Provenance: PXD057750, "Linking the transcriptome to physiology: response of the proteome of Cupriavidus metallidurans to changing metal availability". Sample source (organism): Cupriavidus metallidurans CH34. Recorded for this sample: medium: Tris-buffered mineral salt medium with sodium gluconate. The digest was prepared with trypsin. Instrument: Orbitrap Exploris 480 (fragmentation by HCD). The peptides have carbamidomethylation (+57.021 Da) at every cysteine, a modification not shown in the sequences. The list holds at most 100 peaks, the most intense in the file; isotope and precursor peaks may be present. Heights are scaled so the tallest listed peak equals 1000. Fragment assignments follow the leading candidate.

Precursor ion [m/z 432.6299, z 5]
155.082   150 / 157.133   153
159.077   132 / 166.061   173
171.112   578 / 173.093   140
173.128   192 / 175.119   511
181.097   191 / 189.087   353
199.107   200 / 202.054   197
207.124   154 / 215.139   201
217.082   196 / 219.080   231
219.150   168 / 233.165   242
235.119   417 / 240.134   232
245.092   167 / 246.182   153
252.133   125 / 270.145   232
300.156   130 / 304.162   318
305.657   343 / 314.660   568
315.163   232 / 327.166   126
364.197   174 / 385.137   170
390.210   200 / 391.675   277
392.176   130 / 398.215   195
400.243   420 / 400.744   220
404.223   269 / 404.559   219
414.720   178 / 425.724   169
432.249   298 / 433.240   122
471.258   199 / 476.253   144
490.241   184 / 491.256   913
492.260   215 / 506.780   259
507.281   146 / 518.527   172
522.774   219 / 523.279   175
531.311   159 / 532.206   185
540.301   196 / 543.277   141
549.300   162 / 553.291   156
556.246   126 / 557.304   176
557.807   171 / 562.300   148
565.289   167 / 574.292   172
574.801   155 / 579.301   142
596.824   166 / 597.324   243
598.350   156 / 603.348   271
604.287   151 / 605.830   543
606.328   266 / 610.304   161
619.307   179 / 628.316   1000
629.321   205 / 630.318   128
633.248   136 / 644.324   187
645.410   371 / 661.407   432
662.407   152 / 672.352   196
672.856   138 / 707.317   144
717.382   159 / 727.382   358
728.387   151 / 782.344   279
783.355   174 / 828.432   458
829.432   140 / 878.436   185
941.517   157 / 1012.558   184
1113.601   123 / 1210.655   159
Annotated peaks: 628.32 -> y(5), 491.26 -> y(4), 314.66 -> y(5)^2, 605.83 -> y(11)^2, 175.12 -> y(1), 828.43 -> y(7), 727.38 -> y(6), 305.66 -> y(5)-18^2, 404.22 -> y(11)^3, 606.33 -> y(11)^2 iso1, 506.78 -> y(9)^2, 597.32 -> y(11)-18^2 iso1, 315.16 -> y(5)^2 iso1, 270.15 -> int PTA, 404.56 -> y(11)^3 iso1, 492.26 -> y(4) iso1, 629.32 -> y(5) iso1, 390.21 -> y(3), 471.26 -> y(8)^2, 1012.56 -> y(9), 414.72 -> y(7)^2, 557.30 -> y(10)^2, 364.20 -> y(6)^2, 574.29 -> b(11)^2, 557.81 -> y(10)^2 iso1, 565.29 -> b(11)-18^2, 596.82 -> y(11)-18^2, 610.30 -> y(5)-18, 1210.66 -> y(11), 941.52 -> y(8), 728.39 -> y(6) iso1, 507.28 -> y(9)^2 iso1, 829.43 -> y(7) iso1, 300.16 -> int GLE, 252.13 -> int PTA-18, 1113.60 -> y(10)
Assignment: AGLEKDTPHPTALTVHTQSR
Estimated confidence: very high, 99%
Modified residues: none | Theoretical neutral mass: 2158.1131 Da | Precursor error: +0.0 ppm | Share of listed intensity explained: 43% | Backbone bonds with an ion: 10 of 19 | Source protein: Gamma-butyrobetaine hydroxylase-like N-terminal domain-containing protein (Rmet_0370, Q1LRH0) | Observed mass: 2158.113 Da